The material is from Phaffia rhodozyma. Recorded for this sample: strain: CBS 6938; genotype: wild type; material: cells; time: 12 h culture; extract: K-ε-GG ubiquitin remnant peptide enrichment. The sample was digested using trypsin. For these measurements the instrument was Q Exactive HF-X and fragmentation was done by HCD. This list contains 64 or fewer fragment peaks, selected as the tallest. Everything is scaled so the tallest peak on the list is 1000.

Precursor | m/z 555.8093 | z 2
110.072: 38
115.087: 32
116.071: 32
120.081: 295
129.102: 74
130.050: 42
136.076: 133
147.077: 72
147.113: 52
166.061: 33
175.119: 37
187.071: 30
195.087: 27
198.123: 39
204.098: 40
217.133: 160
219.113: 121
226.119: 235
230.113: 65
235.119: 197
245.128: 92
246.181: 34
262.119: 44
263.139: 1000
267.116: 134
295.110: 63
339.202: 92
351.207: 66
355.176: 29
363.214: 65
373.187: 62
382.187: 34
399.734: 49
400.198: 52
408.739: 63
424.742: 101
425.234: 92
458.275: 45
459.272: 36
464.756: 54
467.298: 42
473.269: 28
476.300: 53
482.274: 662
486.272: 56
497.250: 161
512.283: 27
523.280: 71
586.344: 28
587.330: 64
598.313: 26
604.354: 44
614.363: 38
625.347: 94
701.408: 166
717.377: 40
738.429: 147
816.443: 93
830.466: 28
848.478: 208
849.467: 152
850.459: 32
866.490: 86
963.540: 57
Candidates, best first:
#1 FPQIKPHPF - very strong
PTMs: none
Chemical formula: C56H79N13O11
Calculated monoisotopic mass: 1109.6022 Da
Precursor mass error: +1.7 ppm
Bonds covered: 8 of 8
Organism: Phaffia rhodozyma
Neutral mass: 1109.604 Da
Order taken from the database: none
Identified fragments:
y2	263.139
y3	400.198
y4	497.250
y5	625.347
y6	738.429
y7	866.490
y8	963.540
y8^2	482.274
b2	245.128
b3	373.187
b4	486.272
b5	614.363
b7	848.478
b7^2	424.742
b8^2	473.269
y3-H2O	382.187
y7-NH3	849.467
y7-NH3^2	425.234
b3-H2O	355.176
b7-H2O	830.466
b8-NH3^2	464.756
a2	217.133
a4	458.275
int(PQ-CO)	198.123
int(PQ)	226.119
int(PH)	235.119
int(PQI)	339.202
int(KPH)	363.214
int(PQIK)	467.298
int(IKPH)	476.300
int(PQIKPH)	701.408
imm(H)	110.072
imm(F)	120.081